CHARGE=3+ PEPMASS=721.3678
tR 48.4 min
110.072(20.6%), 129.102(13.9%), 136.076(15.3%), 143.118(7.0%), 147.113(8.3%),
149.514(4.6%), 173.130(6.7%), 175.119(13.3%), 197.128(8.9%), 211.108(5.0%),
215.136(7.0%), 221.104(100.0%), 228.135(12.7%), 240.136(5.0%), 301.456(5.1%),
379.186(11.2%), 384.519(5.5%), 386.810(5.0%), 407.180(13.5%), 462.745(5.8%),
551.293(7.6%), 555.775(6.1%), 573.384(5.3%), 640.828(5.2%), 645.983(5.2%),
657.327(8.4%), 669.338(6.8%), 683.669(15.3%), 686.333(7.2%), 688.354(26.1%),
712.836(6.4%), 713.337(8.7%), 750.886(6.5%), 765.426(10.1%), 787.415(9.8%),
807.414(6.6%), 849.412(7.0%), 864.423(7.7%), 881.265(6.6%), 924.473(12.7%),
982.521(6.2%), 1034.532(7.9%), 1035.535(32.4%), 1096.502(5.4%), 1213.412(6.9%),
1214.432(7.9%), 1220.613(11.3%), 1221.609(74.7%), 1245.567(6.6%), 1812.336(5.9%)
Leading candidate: LPSHNIYGLGE[+57.0215]HVHQTFR
Assignment confidence: medium, 65%
Neutral mass: 2161.082 Da
Annotation: 110.072 -> imm(H); 136.076 -> imm(Y); 175.119 -> y1; 228.135 -> NI internal; 462.745 -> y7(2+); 551.293 -> y4; 555.775 -> y8(2+); 640.828 -> y10(2+); 669.338 -> y11(2+); 683.669 -> y17(3+); 688.354 -> y5; 787.415 -> y6; 807.414 -> y13(2+); 864.423 -> y14(2+); 924.473 -> y7; 1034.532 -> b10-H2O; 1035.535 -> b10-NH3; 1220.613 -> b11-H2O

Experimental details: The sample comes from Danio rerio. The sample: material: gastrointestinal tract. Digestion protease: trypsin. MS/MS on Q Exactive HF, fragmentation by HCD.